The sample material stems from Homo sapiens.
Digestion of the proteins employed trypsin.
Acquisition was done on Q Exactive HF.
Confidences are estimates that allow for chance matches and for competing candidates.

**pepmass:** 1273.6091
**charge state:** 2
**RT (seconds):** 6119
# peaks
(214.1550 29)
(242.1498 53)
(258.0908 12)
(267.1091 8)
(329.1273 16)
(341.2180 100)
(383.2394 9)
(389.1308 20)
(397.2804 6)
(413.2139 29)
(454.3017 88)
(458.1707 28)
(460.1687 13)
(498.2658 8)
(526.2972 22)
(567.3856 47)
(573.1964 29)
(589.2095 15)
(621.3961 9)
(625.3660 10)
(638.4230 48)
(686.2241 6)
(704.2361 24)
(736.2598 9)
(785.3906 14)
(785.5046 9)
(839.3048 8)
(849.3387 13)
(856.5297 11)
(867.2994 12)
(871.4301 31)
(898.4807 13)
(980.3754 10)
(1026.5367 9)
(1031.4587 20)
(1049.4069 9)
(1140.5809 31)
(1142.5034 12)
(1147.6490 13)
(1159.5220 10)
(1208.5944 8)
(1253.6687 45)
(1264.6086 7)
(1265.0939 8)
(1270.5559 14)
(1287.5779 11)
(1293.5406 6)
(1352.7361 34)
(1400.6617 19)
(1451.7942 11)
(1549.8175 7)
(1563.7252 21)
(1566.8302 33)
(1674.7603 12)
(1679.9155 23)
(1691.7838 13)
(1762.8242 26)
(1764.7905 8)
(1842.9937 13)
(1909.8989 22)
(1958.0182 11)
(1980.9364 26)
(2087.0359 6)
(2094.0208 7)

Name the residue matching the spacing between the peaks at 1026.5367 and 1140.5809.
The residue mass of asparagine (N) is 114.0429, which matches the gap of 114.0442.

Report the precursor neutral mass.
The calculation (m/z − 1.00728) × 2 returns 2545.204 Da.

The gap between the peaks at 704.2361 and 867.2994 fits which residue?
The peaks are 163.0633 apart, matching tyrosine (Y) with residue mass 163.0633.

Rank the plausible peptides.
MPC(+57.02)AEDYLS(+27.99)VVLNQLC(+57.02)VLHEK 90%

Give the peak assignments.
internal PC(+57.02)A: 329.1273
b3: 389.1308
y3: 413.2139
internal PC(+57.02)AE: 458.1707
b4: 460.1687
y4: 526.2972
internal PC(+57.02)AED: 573.1964
b5: 589.2095
y5: 625.3660
b6-18: 686.2241
b6: 704.2361
internal PC(+57.02)AEDY: 736.2598
y6: 785.3906
a7: 839.3048
b7: 867.2994
y7: 898.4807
b8: 980.3754
y8: 1026.5367
y9: 1140.5809
y10: 1253.6687
parent-18^2: 1264.6086
parent-17^2: 1265.0939
b11: 1293.5406
y11: 1352.7361
y12: 1451.7942
y13-17: 1549.8175
y13: 1566.8302
y14: 1679.9155
y15: 1842.9937
y16: 1958.0182
y17: 2087.0359

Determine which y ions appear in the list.
y3, y4, y5, y6, y7, y8, y9, y10, y11, y12, y13, y14, y15, y16 and y17.